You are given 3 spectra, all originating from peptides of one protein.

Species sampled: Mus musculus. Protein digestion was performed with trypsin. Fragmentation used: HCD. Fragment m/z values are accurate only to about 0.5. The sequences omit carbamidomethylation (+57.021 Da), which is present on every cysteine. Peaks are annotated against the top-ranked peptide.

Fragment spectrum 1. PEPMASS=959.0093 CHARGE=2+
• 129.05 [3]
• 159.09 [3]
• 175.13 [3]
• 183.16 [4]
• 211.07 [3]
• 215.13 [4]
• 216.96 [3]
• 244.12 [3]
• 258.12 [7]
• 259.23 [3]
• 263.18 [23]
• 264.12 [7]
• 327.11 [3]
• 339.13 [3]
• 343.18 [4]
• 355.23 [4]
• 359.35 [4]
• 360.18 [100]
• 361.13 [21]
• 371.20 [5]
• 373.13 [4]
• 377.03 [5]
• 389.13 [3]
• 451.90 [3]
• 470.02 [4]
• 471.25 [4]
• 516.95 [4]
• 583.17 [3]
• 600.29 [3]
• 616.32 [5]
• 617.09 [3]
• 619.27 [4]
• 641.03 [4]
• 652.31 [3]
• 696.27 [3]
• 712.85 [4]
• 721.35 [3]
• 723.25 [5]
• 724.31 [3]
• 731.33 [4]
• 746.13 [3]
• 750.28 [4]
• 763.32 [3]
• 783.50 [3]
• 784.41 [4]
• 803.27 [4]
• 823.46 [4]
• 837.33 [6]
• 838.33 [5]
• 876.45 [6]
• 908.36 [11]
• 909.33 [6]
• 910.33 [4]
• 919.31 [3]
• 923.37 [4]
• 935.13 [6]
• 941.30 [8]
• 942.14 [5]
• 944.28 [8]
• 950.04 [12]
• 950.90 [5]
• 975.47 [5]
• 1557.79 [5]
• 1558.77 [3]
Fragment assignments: b2 at 244.12 | y2 at 263.18 | y3-NH3 at 343.18 | b3-NH3 at 355.23 | y3 at 360.18 | y3 isotope at 361.13 | b4 at 471.25 | b5-NH3 at 583.17 | b5 at 600.29 | b6 at 763.32 | b7 at 876.45 | precursor-H2O++ at 950.04 | b8 at 975.47 | b13 at 1557.79 | b13 isotope at 1558.77
Proposed sequence: KDQVEYLVQQNVIPPF (99%)

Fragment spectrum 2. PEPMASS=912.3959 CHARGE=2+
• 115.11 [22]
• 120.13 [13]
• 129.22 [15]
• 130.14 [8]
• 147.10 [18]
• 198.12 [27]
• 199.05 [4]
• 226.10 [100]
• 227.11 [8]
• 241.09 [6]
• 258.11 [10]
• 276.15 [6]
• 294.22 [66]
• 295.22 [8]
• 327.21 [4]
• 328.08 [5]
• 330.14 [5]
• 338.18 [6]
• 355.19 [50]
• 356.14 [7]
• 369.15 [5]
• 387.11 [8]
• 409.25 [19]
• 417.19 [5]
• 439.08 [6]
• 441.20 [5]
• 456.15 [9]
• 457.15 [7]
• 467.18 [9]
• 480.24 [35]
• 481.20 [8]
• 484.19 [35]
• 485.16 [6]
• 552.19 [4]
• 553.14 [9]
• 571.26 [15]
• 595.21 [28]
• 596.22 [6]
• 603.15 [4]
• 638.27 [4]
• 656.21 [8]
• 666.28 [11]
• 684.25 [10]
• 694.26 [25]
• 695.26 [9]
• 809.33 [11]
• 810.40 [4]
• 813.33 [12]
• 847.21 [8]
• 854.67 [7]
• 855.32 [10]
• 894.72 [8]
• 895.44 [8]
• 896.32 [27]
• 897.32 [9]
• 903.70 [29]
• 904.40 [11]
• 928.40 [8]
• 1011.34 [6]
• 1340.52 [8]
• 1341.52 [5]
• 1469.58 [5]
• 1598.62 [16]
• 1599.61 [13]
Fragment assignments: immonium F at 120.13 | y1 at 147.10 | a2 at 198.12 | b2 at 226.10 | y2-H2O at 276.15 | y2 at 294.22 | a3 at 327.21 | b3-NH3 at 338.18 | b3 at 355.19 | b3 isotope at 356.14 | y3 at 409.25 | a4 at 456.15 | b4-NH3 at 467.18 | y4 at 480.24 | y4 isotope at 481.20 | b4 at 484.19 | b4 isotope at 485.16 | b5-H2O at 553.14 | b5 at 571.26 | y5 at 595.21 | y5 isotope at 596.22 | b6-H2O at 666.28 | b6 at 684.25 | y6 at 694.26 | y6 isotope at 695.26 | y7 at 809.33 | y7 isotope at 810.40 | b7 at 813.33 | y8 at 896.32 | y8 isotope at 897.32 | precursor-H2O++ at 903.70 | b8 at 928.40 | y9 at 1011.34 | y12 at 1340.52 | y12 isotope at 1341.52 | y13 at 1469.58 | y14 at 1598.62 | y14 isotope at 1599.61
Proposed sequence: PQEESLEDSDVDADFK (99%)

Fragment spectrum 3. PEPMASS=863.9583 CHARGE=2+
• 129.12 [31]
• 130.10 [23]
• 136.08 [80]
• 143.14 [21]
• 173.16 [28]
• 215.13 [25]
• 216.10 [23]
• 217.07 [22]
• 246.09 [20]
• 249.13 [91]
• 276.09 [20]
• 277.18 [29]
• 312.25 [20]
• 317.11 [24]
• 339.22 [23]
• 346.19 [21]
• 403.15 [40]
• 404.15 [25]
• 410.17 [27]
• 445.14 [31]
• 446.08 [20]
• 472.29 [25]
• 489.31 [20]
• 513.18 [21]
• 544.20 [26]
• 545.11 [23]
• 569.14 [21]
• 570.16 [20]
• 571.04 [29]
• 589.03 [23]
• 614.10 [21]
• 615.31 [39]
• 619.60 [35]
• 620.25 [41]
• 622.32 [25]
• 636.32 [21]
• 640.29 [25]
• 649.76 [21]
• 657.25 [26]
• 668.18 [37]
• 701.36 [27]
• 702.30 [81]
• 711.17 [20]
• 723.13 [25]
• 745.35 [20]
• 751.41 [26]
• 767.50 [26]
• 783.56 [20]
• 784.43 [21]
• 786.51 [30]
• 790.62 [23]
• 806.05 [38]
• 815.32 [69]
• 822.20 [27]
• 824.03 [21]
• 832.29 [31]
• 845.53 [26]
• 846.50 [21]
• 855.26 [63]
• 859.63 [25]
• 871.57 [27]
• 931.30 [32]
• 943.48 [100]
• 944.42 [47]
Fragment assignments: b2 at 173.16 | y2 at 246.09 | y3 at 317.11 | y4 at 445.14 | y5 at 544.20 | b6-NH3 at 569.14 | y6 at 615.31 | y12++ at 620.25 | a7 at 657.25 | b7-NH3 at 668.18 | y7 at 702.30 | b8 at 784.43 | y8 at 815.32 | precursor-H2O++ at 855.26 | y9 at 943.48 | y9 isotope at 944.42
Proposed sequence: ATSDNPVVQLSAVQAAR (99%)

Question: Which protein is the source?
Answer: Importin subunit alpha-4 (Kpna3, O35344).

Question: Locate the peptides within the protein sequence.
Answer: PQEESLEDSDVDADFK (52-67), ATSDNPVVQLSAVQAAR (80-96), KDQVEYLVQQNVIPPF (401-416).

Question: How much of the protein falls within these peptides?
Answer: Coverage = 49/521 residues = 9%.